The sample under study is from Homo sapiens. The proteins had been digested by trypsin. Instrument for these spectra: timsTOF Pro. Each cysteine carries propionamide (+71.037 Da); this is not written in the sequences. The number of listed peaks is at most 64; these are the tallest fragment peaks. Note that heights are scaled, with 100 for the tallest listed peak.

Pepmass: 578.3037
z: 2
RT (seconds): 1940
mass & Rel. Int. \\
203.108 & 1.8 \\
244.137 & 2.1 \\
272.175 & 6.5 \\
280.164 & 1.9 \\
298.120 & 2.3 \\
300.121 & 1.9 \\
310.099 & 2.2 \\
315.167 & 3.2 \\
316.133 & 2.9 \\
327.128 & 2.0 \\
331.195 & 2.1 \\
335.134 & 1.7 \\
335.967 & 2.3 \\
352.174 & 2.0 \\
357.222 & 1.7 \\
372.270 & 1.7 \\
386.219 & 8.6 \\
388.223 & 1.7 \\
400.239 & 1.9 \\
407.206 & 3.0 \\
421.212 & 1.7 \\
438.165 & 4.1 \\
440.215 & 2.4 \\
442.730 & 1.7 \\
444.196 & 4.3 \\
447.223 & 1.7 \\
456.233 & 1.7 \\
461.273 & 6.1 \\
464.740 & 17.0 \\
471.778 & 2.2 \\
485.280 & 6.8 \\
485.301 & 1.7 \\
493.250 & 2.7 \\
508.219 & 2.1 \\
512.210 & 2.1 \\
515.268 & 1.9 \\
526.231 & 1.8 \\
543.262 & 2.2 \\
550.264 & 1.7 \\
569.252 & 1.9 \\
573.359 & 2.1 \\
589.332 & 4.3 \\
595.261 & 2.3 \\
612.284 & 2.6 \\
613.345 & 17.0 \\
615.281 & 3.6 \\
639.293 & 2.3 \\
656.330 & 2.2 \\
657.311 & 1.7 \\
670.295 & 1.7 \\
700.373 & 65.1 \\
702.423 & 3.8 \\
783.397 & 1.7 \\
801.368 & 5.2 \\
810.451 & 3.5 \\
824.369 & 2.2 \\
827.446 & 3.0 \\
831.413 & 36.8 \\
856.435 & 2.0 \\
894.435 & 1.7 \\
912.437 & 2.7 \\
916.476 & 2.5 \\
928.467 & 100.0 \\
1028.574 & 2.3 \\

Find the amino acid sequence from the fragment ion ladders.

The neutral mass calculated from the precursor m/z 578.3037 and charge 2+ is 1154.593 Da.

y ions: C-terminus first, starting mass water plus a proton (19.018):
y2 272.175: +253.157 = possibly P + R
y3 386.219: +114.044 = N
y4 485.280: +99.061 = V
y5 613.345: +128.065 = Q
y6 700.373: +87.028 = S
y7 831.413: +131.040 = M
y8 928.467: +97.054 = P
Spacing between the final y ion and MH+: 227.13 = possibly A + R, or L/I + N, or Q + V

The b series is read from the N-terminus and starts from a proton (1.007):
b ion 456.233: +455.226 = residues left unassigned
b ion 543.262: +87.029 = S

These steps get as far as (227.13 Da)PMSQVN(253.157 Da), leaving the gaps open.

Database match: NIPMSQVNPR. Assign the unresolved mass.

The gap of 227.13 is NI, calculated 227.127.
The gap of 253.157 is PR, calculated 253.154.
The whole peptide comes to 1154.587 Da, against 1154.593 measured.

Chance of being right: 0.99
Annotated peaks: y2 at 272.175, y3 at 386.219, y4 at 485.280, y5 at 613.345, y6 at 700.373, y7 at 831.413, y8 at 928.467, y8++ at 464.740, b4 at 456.233, b5 at 543.262, y7-H2O++ at 407.206, b5-NH3 at 526.231, a5 at 515.268, SQV internal at 315.167, PMS internal at 316.133, PMSQ internal at 444.196